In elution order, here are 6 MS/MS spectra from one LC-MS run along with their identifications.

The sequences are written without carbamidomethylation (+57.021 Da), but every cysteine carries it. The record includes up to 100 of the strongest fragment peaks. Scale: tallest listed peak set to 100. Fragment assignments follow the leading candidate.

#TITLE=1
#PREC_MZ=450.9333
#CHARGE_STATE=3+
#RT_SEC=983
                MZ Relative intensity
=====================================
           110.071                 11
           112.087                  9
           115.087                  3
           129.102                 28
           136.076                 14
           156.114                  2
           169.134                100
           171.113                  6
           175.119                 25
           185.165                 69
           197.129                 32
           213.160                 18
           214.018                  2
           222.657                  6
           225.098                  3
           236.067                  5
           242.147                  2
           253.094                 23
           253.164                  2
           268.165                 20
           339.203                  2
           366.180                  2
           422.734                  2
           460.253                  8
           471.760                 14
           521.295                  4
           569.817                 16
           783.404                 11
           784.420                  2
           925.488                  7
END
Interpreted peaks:
175.119 → y1
460.253 → y4
471.760 → y9 2+
521.295 → y10 2+
569.817 → y11 2+
213.160 → b2
783.404 → y7-NH3
925.488 → y9-NH3
185.165 → a2
268.165 → int. PVA
339.203 → int. PVAA
112.087 → R-NH3 immonium
Peptide: IVPVAAPSRPTSR [90%]
Precursor error: +0.1 ppm | Share of listed intensity explained: 46% | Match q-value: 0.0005 | Precursor neutral mass: 1349.778 Da

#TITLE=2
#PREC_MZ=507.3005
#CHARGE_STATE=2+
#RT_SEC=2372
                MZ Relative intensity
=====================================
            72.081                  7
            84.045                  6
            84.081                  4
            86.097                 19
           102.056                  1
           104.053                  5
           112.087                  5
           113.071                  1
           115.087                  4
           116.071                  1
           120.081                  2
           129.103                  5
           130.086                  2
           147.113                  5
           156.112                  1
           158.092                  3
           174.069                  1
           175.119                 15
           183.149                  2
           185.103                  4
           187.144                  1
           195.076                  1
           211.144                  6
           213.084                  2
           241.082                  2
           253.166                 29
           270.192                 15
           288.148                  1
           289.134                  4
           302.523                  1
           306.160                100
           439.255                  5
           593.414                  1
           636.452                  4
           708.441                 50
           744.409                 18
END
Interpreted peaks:
175.119 → y1
306.160 → y2
744.409 → y6
270.192 → b2
593.414 → b5
708.441 → b6
158.092 → y1-NH3
288.148 → y2-H2O
289.134 → y2-NH3
253.166 → b2-NH3
183.149 → int. PL-CO
211.144 → int. PL
439.255 → int. PLID
86.097 → L/I immonium
104.053 → M immonium
112.087 → R-NH3 immonium
Peptide: LRPLIDMR [99%]
Precursor error: +1.3 ppm | Share of listed intensity explained: 83% | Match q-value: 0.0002 | Precursor neutral mass: 1012.586 Da

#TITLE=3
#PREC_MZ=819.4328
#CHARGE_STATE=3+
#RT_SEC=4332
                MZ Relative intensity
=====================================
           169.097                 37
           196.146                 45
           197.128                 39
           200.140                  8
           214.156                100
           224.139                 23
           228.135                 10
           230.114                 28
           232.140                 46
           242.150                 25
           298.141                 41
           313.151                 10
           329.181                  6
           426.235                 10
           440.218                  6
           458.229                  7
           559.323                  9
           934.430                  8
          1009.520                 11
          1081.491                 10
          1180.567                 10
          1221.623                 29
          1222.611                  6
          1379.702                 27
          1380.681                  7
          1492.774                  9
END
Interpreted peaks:
232.140 → y2
559.323 → y5
1221.623 → y11
1379.702 → y13
1492.774 → y14
242.150 → b2
224.139 → b2-H2O
214.156 → a2
169.097 → int. PA
298.141 → int. PAE
313.151 → int. PSQ
426.235 → int. PSQL
Peptide: QIPAEPSQLISAPDHDVVIVDGR [90%]
Precursor error: +2.4 ppm | Share of listed intensity explained: 64% | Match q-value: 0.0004 | Precursor neutral mass: 2455.277 Da
Likely interfering peptide: SAAVEVFGWDEATQK [z=2] - b3 230.114, b4 329.181, y8 934.430, y9 1081.491, y10 1180.567

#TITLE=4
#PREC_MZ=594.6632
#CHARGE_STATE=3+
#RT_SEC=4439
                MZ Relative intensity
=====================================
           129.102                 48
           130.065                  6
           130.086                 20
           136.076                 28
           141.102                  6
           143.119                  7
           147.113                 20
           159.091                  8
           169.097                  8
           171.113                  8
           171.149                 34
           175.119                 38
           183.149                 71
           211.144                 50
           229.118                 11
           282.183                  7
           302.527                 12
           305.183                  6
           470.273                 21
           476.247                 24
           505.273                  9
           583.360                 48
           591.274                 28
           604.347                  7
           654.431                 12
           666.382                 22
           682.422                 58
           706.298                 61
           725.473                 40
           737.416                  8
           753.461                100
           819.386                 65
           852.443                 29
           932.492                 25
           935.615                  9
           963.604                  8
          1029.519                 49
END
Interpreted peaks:
175.119 → y1
476.247 → y4
591.274 → y5
706.298 → y6
819.386 → y7
1029.519 → y9
470.273 → b4
583.360 → b5
682.422 → b6
753.461 → b7
963.604 → b9
654.431 → a6
141.102 → int. AP-CO
143.119 → int. VA-CO
169.097 → int. AP
171.113 → int. VA
183.149 → int. PL-CO
211.144 → int. PL
229.118 → int. ID
282.183 → int. APL
Peptide: RLAELVAPLIDDETAR [99%]
Precursor error: -0.3 ppm | Share of listed intensity explained: 67% | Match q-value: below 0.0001 | Precursor neutral mass: 1780.968 Da

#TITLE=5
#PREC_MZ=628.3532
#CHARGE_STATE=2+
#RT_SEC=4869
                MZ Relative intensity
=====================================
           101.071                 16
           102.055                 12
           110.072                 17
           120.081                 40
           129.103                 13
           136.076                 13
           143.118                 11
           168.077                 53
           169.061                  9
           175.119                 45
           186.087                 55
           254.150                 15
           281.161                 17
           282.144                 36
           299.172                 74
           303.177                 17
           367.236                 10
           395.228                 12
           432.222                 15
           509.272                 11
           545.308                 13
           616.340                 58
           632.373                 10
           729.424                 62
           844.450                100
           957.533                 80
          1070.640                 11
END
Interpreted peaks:
175.119 → y1
303.177 → y3
432.222 → y4
545.308 → y5
616.340 → y6
729.424 → y7
844.450 → y8
957.533 → y9
186.087 → b2
299.172 → b3
168.077 → b2-H2O
169.061 → b2-NH3
281.161 → b3-H2O
282.144 → b3-NH3
395.228 → b4-NH3
509.272 → b5-H2O
101.071 → a1
102.055 → E immonium
Peptide: QGIIDIALEGAR [99%]
Precursor error: -1.1 ppm | Share of listed intensity explained: 83% | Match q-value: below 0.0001 | Protein: 2-isopropylmalate synthase (leuA, A0AAJ5VDW3) | Position in protein: 154-165 | Precursor neutral mass: 1254.692 Da

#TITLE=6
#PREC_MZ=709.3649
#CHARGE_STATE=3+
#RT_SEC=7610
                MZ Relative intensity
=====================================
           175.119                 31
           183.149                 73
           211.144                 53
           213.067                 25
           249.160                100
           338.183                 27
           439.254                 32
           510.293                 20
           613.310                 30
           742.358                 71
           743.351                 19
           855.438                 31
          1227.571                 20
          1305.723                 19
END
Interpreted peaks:
175.119 → y1
338.183 → y2
613.310 → y4
742.358 → y5
855.438 → y6
1227.571 → y10
249.160 → a2
183.149 → int. LP-CO
211.144 → int. LP
439.254 → int. PLID
510.293 → int. PLIDA
Peptide: YLPLIDAIGDAELEQFYR [90%]
Precursor error: -0.1 ppm | Share of listed intensity explained: 89% | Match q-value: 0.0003 | Precursor neutral mass: 2125.073 Da

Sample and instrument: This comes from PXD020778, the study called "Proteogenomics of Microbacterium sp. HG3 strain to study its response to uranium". Origin (species): Microbacterium sp. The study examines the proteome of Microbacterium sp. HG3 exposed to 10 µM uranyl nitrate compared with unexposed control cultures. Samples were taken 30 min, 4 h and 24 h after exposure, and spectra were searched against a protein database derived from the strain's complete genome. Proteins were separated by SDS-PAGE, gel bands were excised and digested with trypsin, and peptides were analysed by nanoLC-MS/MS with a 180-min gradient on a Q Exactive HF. Proteolysis: trypsin. Instrument: Q Exactive HF.